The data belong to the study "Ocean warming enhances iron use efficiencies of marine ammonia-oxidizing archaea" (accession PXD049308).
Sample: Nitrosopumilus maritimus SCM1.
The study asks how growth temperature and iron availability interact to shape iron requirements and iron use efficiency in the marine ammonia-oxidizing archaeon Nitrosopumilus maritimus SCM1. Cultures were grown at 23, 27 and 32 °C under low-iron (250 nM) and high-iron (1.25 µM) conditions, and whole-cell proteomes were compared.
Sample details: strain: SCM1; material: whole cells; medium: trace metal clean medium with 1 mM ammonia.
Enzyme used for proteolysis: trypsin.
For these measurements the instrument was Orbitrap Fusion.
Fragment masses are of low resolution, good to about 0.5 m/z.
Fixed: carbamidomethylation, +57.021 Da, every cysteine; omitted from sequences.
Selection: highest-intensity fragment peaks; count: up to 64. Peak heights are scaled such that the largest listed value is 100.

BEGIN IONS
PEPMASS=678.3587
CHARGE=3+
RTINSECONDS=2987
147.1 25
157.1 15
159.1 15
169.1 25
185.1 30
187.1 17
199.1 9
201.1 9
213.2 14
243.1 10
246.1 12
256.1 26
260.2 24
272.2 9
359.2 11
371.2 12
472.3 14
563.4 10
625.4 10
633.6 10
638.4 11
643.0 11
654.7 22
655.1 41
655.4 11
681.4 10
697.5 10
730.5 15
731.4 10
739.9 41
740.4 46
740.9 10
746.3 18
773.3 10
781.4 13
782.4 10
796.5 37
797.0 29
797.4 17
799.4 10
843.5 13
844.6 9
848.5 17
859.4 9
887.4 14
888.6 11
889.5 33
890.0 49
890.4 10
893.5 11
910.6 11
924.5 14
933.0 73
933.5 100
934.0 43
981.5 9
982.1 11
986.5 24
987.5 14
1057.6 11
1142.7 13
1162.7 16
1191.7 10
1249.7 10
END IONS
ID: IVPSLETQGMGM(ox)SAEILLK, probability 50%; or IVPSLETQGM(ox)GMSAEILLK, probability 35%
Localization is not certain.
Protein match: Glycosyl transferase family 2 (Nmar_0165, A9A1U0)
Location: 176-194
Taxon: Nitrosopumilus maritimus
Precursor neutral mass: 2032.054 Da
Annotation (top candidate): y1 (147.1), a2 (185.1), y3^2 (187.1), b2 (213.2), y2 (260.2), b7 (740.4), y7 (773.3), b17^2 (887.4)